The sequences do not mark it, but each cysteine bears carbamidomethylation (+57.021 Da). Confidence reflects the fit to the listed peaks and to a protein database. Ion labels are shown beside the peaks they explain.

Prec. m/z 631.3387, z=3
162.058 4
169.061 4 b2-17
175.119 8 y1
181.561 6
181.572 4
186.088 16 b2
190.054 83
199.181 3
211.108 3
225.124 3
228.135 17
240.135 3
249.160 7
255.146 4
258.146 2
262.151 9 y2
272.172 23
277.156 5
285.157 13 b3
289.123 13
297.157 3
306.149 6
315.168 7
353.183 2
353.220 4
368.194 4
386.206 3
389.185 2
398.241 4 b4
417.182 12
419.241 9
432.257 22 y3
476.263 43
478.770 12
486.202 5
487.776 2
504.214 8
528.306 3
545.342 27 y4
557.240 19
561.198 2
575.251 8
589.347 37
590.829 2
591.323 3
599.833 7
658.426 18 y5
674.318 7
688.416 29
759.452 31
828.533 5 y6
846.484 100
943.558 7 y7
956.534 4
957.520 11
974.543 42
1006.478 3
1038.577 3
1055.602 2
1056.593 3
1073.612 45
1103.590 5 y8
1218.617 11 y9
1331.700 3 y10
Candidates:
- ANVLYLDCDK(ac)LIK(ac)SR | 0.90
Mods: acetylation on K10 and acetylation on K13; Theoretical neutral mass: 1890.9873 Da; Precursor error: +3.7 ppm; Intensity explained: 19%; Bond coverage: 13 of 14; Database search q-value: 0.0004; Source protein: Mitochondrial escape protein 2 (YME2, P32843); Residues the ladder does not order: A1-N2

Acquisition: Organism of origin: Saccharomyces cerevisiae. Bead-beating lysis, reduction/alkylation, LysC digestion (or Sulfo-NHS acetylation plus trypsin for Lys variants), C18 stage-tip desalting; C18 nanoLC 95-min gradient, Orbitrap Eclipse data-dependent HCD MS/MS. Sample conditions: material: cells; medium: medium lacking leucine and uracil. Digestion enzyme: trypsin. The peptide ions were fragmented by HCD; the mass spectrometer was Orbitrap Eclipse.